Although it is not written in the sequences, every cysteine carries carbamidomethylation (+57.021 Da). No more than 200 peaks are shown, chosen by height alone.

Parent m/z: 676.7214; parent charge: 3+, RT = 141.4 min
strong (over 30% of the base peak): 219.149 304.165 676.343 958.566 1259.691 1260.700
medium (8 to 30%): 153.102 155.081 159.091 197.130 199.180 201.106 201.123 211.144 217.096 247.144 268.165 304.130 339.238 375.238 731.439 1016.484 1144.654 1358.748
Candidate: VFGVGPLVDSVNINALASKK
Reliability: very likely, 90%
Modified residues: none; Explained intensity: 67%; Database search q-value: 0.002; Measured neutral mass: 2027.142 Da; Peptide ends: one end was not made by the enzyme; Order not shown by the fragments: V1-F2, V4-L7, D9-V11, N12-I13, N14-K20
Peak identities:
m/z 1259.69: y12
m/z 219.15: a2
m/z 304.17: b3
m/z 1260.70: y12 iso1
m/z 958.57: y9
m/z 247.14: b2
m/z 155.08: int GP
m/z 731.44: y7
m/z 268.17: int GPL
m/z 1358.75: y13
m/z 211.14: int PL

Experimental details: Enzyme used for proteolysis: trypsin. These spectra were measured on Q Exactive Plus.